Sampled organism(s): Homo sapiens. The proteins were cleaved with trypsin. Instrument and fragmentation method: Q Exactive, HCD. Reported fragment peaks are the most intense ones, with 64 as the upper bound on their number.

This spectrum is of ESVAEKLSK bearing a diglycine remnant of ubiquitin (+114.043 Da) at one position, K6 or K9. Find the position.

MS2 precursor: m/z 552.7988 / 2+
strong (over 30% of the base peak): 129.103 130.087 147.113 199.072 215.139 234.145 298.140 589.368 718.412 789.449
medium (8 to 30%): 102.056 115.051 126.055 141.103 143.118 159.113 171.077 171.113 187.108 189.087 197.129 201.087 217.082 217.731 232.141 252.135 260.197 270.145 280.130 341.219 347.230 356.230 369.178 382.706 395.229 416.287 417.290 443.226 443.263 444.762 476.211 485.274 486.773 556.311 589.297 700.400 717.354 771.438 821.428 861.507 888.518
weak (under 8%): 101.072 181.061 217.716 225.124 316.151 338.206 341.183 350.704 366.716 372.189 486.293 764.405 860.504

It is K6, and not K9, that fits y1 at 147.113, y2 at 234.145 and y3 at 347.230. The modification sits at K6, so the peptide is ESVAEK[GG]LSK.

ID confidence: almost certain, 99%
Peak annotations:
m/z 102.056: a1
m/z 129.103: y1-H2O
m/z 130.087: y1-NH3
m/z 143.118: internal VA-CO
m/z 147.113: y1
m/z 159.113: internal SV-CO
m/z 171.113: internal VA
m/z 187.108: internal SV
m/z 189.087: a2
m/z 199.072: b2-H2O
m/z 201.087: internal AE
m/z 217.082: b2
m/z 234.145: y2
m/z 298.140: b3-H2O
m/z 316.151: b3
m/z 347.230: y3
m/z 350.704: y5-H2O(2+)
m/z 356.230: internal K[GG]L
m/z 369.178: b4-H2O
m/z 372.189: internal EK[GG]
m/z 395.229: y6(2+)
m/z 443.226: internal AEK[GG]
m/z 443.263: internal K[GG]LS
m/z 444.762: y7(2+)
m/z 485.274: internal EK[GG]L
m/z 556.311: internal AEK[GG]L
m/z 589.368: y4
m/z 700.400: y5-H2O
m/z 718.412: y5
m/z 771.438: y6-H2O
m/z 789.449: y6
m/z 888.518: y7